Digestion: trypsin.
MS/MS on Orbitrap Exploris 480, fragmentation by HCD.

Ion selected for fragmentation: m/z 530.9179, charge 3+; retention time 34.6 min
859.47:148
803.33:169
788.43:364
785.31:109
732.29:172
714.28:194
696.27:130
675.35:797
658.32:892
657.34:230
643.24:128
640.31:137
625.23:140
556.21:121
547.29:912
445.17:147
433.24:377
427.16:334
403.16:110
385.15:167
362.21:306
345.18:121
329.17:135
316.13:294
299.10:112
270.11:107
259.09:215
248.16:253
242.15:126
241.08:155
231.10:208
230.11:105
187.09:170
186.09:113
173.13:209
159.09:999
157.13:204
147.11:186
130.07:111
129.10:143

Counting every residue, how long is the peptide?
The peptide is 14 residues long.

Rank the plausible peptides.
{"EEWESAALQNANTK": "99%"}

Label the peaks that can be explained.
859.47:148 [y8]
803.33:169 [b7]
788.43:364 [y7]
785.31:109 [b7-H2O]
732.29:172 [b6]
714.28:194 [b6-H2O]
696.27:130 [none]
675.35:797 [y6]
658.32:892 [y6-NH3]
657.34:230 [y6-H2O]
643.24:128 [b5-H2O]
640.31:137 [none]
625.23:140 [none]
556.21:121 [b4-H2O]
547.29:912 [y5]
445.17:147 [b3]
433.24:377 [y4]
427.16:334 [b3-H2O]
403.16:110 [internal-WES]
385.15:167 [internal-WES-H2O]
362.21:306 [y3]
345.18:121 [y3-NH3]
329.17:135 [y6-H2O++]
316.13:294 [internal-EW]
299.10:112 [none]
270.11:107 [none]
259.09:215 [b2]
248.16:253 [y2]
242.15:126 [internal-LQ]
241.08:155 [b2-H2O]
231.10:208 [a2]
230.11:105 [internal-SAA]
187.09:170 [none]
186.09:113 [internal-NA]
173.13:209 [none]
159.09:999 [immonium W]
157.13:204 [none]
147.11:186 [y1]
130.07:111 [none]
129.10:143 [y1-H2O]

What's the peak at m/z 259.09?
Ion b2 is the peak at m/z 259.09: the first 2 residues (EE), charge 1+.